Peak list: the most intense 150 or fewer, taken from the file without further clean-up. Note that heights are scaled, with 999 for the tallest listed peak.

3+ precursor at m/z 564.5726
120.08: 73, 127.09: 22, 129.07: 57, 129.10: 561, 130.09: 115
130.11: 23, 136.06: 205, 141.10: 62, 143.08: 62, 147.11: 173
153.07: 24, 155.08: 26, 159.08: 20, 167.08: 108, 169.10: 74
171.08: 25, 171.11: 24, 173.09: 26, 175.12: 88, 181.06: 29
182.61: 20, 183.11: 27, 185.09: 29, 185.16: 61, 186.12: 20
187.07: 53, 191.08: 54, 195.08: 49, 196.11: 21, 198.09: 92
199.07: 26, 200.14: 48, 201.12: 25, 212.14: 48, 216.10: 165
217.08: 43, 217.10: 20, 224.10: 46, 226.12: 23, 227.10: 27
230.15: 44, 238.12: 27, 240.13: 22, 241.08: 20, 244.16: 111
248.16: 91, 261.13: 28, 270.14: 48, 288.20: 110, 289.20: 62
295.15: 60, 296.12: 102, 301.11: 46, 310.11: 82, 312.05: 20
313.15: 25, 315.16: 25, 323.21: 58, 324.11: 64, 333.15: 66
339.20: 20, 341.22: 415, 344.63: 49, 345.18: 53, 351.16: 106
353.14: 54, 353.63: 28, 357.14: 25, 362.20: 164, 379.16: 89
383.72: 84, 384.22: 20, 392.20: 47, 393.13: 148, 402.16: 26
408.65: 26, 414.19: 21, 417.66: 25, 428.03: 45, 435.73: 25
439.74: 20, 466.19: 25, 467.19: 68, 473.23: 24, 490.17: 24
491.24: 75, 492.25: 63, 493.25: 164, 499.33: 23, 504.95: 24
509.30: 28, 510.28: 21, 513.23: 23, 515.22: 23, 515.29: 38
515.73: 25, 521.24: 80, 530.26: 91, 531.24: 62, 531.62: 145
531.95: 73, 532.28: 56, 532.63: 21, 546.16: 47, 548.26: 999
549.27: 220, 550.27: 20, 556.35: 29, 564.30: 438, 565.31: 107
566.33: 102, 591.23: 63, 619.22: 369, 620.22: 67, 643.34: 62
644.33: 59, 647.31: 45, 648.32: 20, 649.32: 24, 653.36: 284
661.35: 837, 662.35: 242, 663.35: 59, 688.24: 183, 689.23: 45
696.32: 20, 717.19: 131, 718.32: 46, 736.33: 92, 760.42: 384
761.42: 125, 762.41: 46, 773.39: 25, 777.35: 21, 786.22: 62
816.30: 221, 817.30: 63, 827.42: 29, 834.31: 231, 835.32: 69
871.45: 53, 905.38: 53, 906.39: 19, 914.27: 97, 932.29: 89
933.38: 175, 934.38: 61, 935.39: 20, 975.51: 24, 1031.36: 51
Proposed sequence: S(+79.97)RS(+79.97)PESQVIGENTK
Conf.: secure
Mods: phosphorylation on S1 and phosphorylation on S3; Formula: C62H108N20O31P2; Monoisotopic mass: 1690.6965 Da; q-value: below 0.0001; Taxon: Macaca mulatta; Neutral mass: 1690.696 Da
Labelled peaks: 147.11 y1+ | 248.16 y2+ | 362.20 y3+ | 491.24 y4+ | 548.26 y5+ | 661.35 y6+ | 760.42 y7+ | 975.51 y9+ | 324.11 b2+ | 717.19 b5+ | 932.29 b7+ | 1031.36 b8+ | 129.10 y1-H2O+ | 130.09 y1-NH3+ | 230.15 y2-H2O+ | 345.18 y3-NH3+ | 173.09 y3-NH3++ | 473.23 y4-H2O+ | 530.26 y5-H2O+ | 531.24 y5-NH3+ | 643.34 y6-H2O+ | 871.45 y8-NH3+ | 435.73 y8-H2O++ | 393.13 b3-H3PO4+ | 490.17 b4-H3PO4+ | 619.22 b5-H3PO4+ | 310.11 b5-H3PO4++ | 786.22 b6-H2O+ | 353.63 b6-H3PO4++ | 834.31 b7-H3PO4+ | 914.27 b7-H2O+ | 417.66 b7-H3PO4++ | 933.38 b8-H3PO4+ | 467.19 b8-H3PO4++ | 159.08 int(GE-CO) | 171.11 int(IG) | 187.07 int(GE) | 198.09 int(SQ-H2O) | 199.07 int(ES-H2O) | 216.10 int(SQ) | 217.08 int(ES) | 227.10 int(PE) | 301.11 int(GEN) | 315.16 int(SQV) | 341.22 int(QVI) | 414.19 int(IGEN) | 130.11 y1-H2O+ isotope | 217.10 int(SQ) isotope | 549.27 y5+ isotope | 550.27 y5+ 2nd isotope | 620.22 b5-H3PO4+ isotope | 662.35 y6+ isotope | 663.35 y6+ 2nd isotope | 761.42 y7+ isotope | 835.32 b7-H3PO4+ isotope | 934.38 b8-H3PO4+ isotope | 935.39 b8-H3PO4+ 2nd isotope

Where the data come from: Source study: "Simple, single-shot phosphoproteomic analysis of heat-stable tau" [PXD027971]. Organisms in this study: Macaca mulatta and Rattus norvegicus. Conditions of this sample: material: dorsolateral prefrontal cortex; time: 25.3 years of age; age group: aged; extract: heat-stable fraction, TiO2 phosphopeptide enrichment. Cleavage enzyme: trypsin. The instrument was Q Exactive.